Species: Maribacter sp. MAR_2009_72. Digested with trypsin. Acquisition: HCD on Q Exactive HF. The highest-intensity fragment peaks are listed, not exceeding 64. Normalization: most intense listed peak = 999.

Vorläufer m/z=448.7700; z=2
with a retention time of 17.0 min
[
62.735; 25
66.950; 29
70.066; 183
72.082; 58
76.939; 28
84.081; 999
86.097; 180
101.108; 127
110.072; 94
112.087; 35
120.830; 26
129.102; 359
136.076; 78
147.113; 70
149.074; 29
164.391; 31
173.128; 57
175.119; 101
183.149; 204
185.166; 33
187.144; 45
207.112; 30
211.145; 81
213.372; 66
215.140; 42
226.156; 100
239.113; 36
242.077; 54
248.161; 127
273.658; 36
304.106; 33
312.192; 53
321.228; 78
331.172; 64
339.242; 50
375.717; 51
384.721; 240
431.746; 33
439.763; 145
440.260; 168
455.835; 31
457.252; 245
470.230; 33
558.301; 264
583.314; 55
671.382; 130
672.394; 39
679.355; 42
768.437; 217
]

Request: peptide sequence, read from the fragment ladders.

For the precursor at m/z 448.7700 in charge state 2+, the neutral mass is 895.525 Da.

y series, read from the C-terminus, starting from water plus a proton (19.018):
y1 175.119: +156.101 = R
y? 457.252: +282.133 = a gap (residues unknown)
y? 558.301: +101.049 = T
y? 671.382: +113.081 = L/I
y? 768.437: +97.055 = P
Final y -> MH+: 128.10 = K

The b ions, taken from the N-terminus, build up from a proton (1.007):
b2 226.156: +225.149 = a mass that would fit K + P
b3 339.242: +113.086 = L/I

Result: KPLT(282.133 Da)R, incomplete where a mass is shown. L stands for leucine or isoleucine, which have the same mass.

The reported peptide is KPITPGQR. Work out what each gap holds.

282.133 = PGQ (calculated 282.133)
The peptide's calculated mass is 895.524 Da.

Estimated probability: 99%
Identified fragments: {"imm P": 70.066, "imm K-NH3": 84.081, "imm L/I": 86.097, "a1": 101.108, "imm R-NH3": 112.087, "y1": 175.119, "int. PI-CO": 183.149, "int. IT-CO": 187.144, "int. PI": 211.145, "int. IT": 215.140, "b2": 226.156, "int. PIT": 312.192, "b3-H2O": 321.228, "b3": 339.242, "y7-H2O^2": 375.717, "y7^2": 384.721, "precursor-H2O^2": 439.763, "precursor-NH3^2": 440.260, "y4": 457.252, "y5": 558.301, "y6": 671.382, "y7": 768.437}